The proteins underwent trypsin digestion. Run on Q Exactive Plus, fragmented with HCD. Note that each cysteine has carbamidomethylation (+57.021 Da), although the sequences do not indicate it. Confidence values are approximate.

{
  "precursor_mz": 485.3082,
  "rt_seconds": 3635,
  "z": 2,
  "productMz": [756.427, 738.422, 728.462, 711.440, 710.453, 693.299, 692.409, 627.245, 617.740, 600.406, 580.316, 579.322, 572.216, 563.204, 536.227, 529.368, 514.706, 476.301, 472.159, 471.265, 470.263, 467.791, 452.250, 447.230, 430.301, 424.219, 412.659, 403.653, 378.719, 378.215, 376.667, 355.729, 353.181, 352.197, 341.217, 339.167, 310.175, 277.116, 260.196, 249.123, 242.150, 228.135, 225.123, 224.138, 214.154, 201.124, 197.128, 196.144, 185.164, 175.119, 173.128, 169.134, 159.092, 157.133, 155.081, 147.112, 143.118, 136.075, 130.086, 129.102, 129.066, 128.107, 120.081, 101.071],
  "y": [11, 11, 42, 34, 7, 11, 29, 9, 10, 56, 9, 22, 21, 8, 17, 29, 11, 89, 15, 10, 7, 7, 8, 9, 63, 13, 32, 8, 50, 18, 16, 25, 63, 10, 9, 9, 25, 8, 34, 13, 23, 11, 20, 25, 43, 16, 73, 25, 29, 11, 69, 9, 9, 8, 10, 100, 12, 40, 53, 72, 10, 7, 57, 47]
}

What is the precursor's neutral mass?
968.602 Da, i.e. (m/z − 1.00728) × 2.

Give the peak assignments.
* 147.112 = y1
* 476.301 = precursor-H2O^2
* 129.102 = y1-H2O
* 353.181 = b3-NH3
* 430.301 = y4
* 600.406 = y6
* 130.086 = y1-NH3
* 101.071 = a1
* 214.154 = a2
* 728.462 = y7
* 711.440 = y7-NH3
* 260.196 = y2
* 529.368 = y5
* 692.409 = b7-H2O
* 224.138 = b2-H2O
* 242.150 = b2
* 579.322 = b6-H2O
* 225.123 = b2-NH3
* 424.219 = b4-NH3
* 228.135 = int. AVG
* 352.197 = b3-H2O
* 341.217 = int. AVGL

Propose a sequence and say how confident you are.
QLQAVGLIK
Certainty: secure